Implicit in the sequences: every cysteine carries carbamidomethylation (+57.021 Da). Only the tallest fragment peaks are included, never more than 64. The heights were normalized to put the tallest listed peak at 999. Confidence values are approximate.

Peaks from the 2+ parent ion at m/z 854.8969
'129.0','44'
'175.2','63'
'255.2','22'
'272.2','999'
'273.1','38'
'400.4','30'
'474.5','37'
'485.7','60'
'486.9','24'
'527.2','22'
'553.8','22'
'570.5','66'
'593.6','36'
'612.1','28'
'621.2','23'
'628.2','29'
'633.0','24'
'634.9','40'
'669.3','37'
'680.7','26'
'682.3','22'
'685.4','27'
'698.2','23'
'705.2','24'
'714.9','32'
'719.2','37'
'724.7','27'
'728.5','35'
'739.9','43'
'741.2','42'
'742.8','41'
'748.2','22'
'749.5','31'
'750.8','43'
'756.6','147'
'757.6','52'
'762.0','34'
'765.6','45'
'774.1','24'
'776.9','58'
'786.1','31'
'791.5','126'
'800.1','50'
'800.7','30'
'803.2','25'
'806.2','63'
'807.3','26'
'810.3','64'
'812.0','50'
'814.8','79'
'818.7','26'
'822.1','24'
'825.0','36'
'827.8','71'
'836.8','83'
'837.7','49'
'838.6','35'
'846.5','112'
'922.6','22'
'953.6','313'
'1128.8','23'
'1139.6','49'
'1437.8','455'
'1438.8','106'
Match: RNIADMHDPSQGDPR
Chance of being right: 99%
Close rivals: none found
Chemical formula: C68H109N25O25S | Monoisotopic mass: 1707.7747 Da | Precursor error: +2.7 ppm | Bond coverage: 4 of 14 | Protein: Succinate--CoA ligase [ADP-forming] subunit beta (mtkA, A0A1S1P402) | Precursor neutral mass: 1707.779 Da
Peaks accounted for: 175.2 (y(1)), 272.2 (y(2)), 756.6 (y(7)), 757.6 (y(7) isotope), 953.6 (b(8)), 1139.6 (y(10)), 1437.8 (b(13))

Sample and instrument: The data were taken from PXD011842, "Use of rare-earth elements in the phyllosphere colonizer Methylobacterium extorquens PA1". Sample: Methylorubrum extorquens PA1. Recorded for this sample: strain: PA1; material: bacterial cells. The enzyme used for digestion was trypsin. The instrument in this experiment was Orbitrap Fusion; ions were fragmented by HCD. Fragment m/z values are accurate only to about 0.5.